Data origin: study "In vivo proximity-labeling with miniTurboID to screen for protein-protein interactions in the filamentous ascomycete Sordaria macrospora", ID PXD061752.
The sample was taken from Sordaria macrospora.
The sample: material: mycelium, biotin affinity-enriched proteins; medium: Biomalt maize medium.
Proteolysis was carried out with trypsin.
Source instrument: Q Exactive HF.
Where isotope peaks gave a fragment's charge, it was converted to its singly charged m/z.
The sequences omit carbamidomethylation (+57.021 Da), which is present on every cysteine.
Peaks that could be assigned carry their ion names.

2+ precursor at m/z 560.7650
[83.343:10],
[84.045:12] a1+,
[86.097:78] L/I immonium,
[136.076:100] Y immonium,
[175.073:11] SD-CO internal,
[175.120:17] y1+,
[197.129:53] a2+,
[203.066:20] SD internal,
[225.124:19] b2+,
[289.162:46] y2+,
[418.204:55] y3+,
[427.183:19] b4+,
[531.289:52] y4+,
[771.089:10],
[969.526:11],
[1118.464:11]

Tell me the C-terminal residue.
Arginine, i.e. R.

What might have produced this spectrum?
1) [Gln->pyro-Glu]-QLSDYLENR - firm

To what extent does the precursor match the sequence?
Calculated m/z: 560.7671; error: -3.7 ppm.